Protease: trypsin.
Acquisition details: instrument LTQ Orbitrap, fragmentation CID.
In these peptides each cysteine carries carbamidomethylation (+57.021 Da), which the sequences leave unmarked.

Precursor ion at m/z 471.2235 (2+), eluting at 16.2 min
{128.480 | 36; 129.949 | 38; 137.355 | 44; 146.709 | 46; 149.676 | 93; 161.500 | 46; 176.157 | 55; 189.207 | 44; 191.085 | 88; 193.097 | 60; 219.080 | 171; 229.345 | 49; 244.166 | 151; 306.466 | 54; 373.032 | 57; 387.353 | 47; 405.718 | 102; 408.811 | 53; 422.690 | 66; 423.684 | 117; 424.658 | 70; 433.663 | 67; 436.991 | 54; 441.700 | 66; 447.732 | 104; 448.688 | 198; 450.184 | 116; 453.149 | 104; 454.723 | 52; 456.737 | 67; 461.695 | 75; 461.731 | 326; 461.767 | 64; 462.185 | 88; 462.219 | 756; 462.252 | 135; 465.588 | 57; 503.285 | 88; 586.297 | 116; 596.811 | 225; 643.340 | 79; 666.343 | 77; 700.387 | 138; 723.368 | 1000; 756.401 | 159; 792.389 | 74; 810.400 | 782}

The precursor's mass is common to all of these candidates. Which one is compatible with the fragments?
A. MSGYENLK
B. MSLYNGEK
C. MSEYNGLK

A, sequence MSGYENLK. b and y ions matched: 5 for A, 3 for B and 3 for C.

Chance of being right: 0.98
Peak assignments: {"503.285": "y4", "666.343": "y5 +Y", "723.368": "y6 +G", "810.400": "y7 +S", "219.080": "b2 +MS", "792.389": "y7-H2O", "191.085": "a2", "462.219": "precursor-H2O^2"}